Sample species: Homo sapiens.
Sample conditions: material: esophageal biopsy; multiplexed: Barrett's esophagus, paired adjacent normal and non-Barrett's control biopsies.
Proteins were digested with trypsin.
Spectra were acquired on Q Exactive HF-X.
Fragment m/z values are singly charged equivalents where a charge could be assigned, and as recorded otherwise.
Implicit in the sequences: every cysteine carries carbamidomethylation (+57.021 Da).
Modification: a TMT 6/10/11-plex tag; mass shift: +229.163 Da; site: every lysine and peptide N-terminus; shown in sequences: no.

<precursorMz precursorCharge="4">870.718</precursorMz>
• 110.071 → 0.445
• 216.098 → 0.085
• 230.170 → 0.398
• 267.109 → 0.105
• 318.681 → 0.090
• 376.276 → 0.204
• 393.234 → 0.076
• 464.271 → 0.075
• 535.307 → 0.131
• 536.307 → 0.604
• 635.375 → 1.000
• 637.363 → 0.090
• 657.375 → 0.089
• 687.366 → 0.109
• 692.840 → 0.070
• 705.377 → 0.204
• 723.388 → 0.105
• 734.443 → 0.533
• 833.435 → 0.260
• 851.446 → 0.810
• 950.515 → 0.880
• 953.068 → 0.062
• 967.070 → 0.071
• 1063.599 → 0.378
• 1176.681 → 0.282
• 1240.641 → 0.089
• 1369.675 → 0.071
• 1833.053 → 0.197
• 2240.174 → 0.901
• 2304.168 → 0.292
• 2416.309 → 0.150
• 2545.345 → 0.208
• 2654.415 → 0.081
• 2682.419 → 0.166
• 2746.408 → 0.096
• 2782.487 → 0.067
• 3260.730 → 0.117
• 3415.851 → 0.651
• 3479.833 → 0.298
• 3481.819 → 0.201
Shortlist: {"YAATSQVLLPSKDVM(ox)QGTDEHVVCK": "confident"}
Modified residues: oxidation on M15; Elemental formula: C143[13C]12H254N35[15N]3O47S2; Theoretical neutral mass: 3478.8409 Da; Explained intensity: 84%; Backbone bonds with an ion: 13 of 24; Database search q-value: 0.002; Source protein: Immunoglobulin heavy constant mu (IGHM, P01871); Position in protein: 65-89; Taxon: Homo sapiens; Residues the ladder does not order: T4-S5, P10-D13, V14-H21
Peak labels: 110.071 [immonium H]; 216.098 [int. SQ]; 230.170 [tag ion]; 267.109 [int. EH]; 376.276 [y1]; 393.234 [b1]; 464.271 [b2]; 535.307 [b3]; 536.307 [y2]; 635.375 [y3]; 657.375 [int. PSKD]; 692.840 [y10-NH3²⁺]; 705.377 [b5-H2O]; 723.388 [b5]; 734.443 [y4]; 833.435 [b6-H2O]; 851.446 [b6]; 950.515 [b7]; 1063.599 [b8]; 1176.681 [b9]; 1833.053 [b13]; 2240.174 [y16-CH4SO]; 2304.168 [y16]; 2416.309 [b19-CH4SO]; 2545.345 [b20-CH4SO]; 2682.419 [b21-CH4SO]; 2746.408 [b21]; 3479.833 [precursor]